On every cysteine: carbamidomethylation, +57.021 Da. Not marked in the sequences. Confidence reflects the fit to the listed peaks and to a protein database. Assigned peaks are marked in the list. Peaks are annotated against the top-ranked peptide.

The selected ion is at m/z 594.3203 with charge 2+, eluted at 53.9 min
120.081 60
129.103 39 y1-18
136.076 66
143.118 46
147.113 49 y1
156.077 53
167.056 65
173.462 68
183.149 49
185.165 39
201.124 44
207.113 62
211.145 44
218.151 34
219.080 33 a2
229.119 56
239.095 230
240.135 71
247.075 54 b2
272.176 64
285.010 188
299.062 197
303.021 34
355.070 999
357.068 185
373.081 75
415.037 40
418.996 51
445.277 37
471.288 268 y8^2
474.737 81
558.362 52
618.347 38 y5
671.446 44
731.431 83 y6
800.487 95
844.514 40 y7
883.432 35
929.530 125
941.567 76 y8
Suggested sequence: MDPLIQELTK, 99%
Mods: none; Elemental formula: C52H90N12O17S; Calculated monoisotopic mass: 1186.6268 Da; Mass error: -0.6 ppm; Neutral mass: 1186.626 Da; Order not shown by the fragments: M1-D2, Q6-T9

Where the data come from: Protein digestion was performed with trypsin. Instrument = Orbitrap Fusion; fragmentation = HCD.